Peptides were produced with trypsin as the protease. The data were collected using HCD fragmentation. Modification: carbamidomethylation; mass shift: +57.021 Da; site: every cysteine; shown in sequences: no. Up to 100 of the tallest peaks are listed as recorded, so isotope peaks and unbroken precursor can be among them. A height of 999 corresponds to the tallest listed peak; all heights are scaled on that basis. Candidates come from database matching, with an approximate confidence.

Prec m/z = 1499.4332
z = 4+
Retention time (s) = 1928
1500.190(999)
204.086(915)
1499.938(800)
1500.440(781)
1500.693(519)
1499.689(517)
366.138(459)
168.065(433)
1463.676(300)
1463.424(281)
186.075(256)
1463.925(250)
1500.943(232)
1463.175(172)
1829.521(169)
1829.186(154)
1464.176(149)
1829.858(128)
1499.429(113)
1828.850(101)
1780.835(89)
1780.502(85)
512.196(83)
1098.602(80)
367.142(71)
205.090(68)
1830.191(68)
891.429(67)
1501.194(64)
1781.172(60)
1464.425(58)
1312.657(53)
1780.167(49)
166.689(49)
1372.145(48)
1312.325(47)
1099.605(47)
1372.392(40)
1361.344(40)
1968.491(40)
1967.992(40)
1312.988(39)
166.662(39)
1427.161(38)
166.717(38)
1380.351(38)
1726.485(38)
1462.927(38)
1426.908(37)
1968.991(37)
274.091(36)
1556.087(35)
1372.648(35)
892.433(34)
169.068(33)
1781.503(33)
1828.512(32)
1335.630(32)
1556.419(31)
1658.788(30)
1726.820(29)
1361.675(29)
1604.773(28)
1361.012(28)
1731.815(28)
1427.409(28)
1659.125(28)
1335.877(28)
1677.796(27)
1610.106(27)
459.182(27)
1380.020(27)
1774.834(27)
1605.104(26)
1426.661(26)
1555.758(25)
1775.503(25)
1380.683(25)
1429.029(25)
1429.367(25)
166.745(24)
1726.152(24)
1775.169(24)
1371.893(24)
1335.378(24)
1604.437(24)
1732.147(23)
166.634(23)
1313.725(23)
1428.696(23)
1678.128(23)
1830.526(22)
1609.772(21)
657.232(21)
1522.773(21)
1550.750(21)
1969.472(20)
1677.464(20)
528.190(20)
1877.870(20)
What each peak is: 1098.602 -> y9 | 1313.725 -> y11 | 459.182 -> b4 | 891.429 -> b8 | 168.065 -> HexNAc-2H2O oxonium | 186.075 -> HexNAc-H2O oxonium | 204.086 -> HexNAc oxonium | 274.091 -> NeuAc-H2O oxonium | 366.138 -> HexHexNAc oxonium | 512.196 -> HexHexNAcFuc oxonium | 528.190 -> Hex2HexNAc oxonium | 657.232 -> HexHexNAcNeuAc oxonium | 169.068 -> HexNAc-2H2O oxonium+i | 205.090 -> HexNAc oxonium+i | 367.142 -> HexHexNAc oxonium+i | 892.433 -> b8+i | 1099.605 -> y9+i
Leading candidate: DQNTPVVHPPPTPGSCGHGGVVN[+2262.8143]ISKPSVVQLNWR via the M+1 peak
How sure: probable
Runners-up: none close
PTMs: an N-glycan of composition HexNAc5Hex5Fuc1NeuAc1 on N23 | Monoisotopic mass: 5992.6941 Da | Share of listed intensity explained: 25% | Backbone bonds with an ion: 4 of 34 | Order not fixed by the main ion series: D1-T4, P5-H8, P9-I24, S25-K26, P27-R35